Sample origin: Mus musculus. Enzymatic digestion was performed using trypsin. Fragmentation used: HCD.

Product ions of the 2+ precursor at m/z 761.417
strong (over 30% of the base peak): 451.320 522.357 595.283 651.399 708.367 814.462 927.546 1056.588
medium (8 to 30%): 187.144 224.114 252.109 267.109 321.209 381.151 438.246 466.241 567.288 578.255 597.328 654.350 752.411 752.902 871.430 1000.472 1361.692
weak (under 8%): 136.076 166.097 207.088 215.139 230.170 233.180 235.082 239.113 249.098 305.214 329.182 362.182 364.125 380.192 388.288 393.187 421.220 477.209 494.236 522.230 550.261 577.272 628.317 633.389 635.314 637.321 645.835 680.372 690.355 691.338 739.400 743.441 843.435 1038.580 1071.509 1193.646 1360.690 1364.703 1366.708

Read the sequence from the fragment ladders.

The precursor has m/z 761.417 and charge 2+, which gives a neutral mass of 1520.819 Da.

From the C-terminus, the y series, with water plus one proton (19.018) as its origin:
y1 451.320: +432.302 = K(+304.21)
y2 522.357: +71.037 = A
y3 651.399: +129.042 = E
y4 814.462: +163.063 = Y
y5 927.546: +113.084 = L/I
y6 1056.588: +129.042 = E
y7 1193.646: +137.058 = H
Step from the final y ion to the whole peptide (MH+): 328.18 = an open gap

b series, read from the N-terminus, starting from a proton (1.007):
b2 215.139: +214.132 = a gap consistent with L/I + T
b3 329.182: +114.043 = N
b4 466.241: +137.059 = H
b5 595.283: +129.042 = E
b6 708.367: +113.084 = L/I
b7 871.430: +163.063 = Y
b8 1000.472: +129.042 = E
b9 1071.509: +71.037 = A
Step from the last b ion to MH+ less water: 432.31 = K(+304.21)

Combined: [gap 214.132]NHELYEAK(+304.21). These steps give only the mass of each gap. L is written for L/I.

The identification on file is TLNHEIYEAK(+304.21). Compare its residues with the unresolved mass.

214.132: TL, 214.132 by calculation
Whole peptide: calculated 1520.816 Da, measured 1520.819.

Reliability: very high
Peak annotations: {"814.462": "y4", "927.546": "y5", "595.283": "b5", "522.357": "y2", "1056.588": "y6", "651.399": "y3", "708.367": "b6", "451.320": "y1", "597.328": "y7 2+", "438.246": "a4", "466.241": "b4", "252.109": "int NH", "381.151": "int NHE", "267.109": "int HE", "654.350": "y8 2+", "1000.472": "b8", "871.430": "b7", "567.288": "a5", "752.902": "precursor-NH3 2+", "187.144": "a2", "752.411": "precursor-H2O 2+", "578.255": "b5-NH3", "224.114": "int NH-CO", "494.236": "int LNHE", "680.372": "a6", "1071.509": "b9", "1193.646": "y7", "215.139": "b2", "380.192": "int HEI", "633.389": "y3-H2O", "1038.580": "y6-H2O", "691.338": "b6-NH3", "362.182": "int HEI-H2O", "305.214": "cleaved tag", "249.098": "int HE-H2O", "577.272": "b5-H2O", "690.355": "b6-H2O", "136.076": "immonium Y", "239.113": "int HE-CO", "843.435": "a7", "645.835": "y8-NH3 2+", "329.182": "b3"}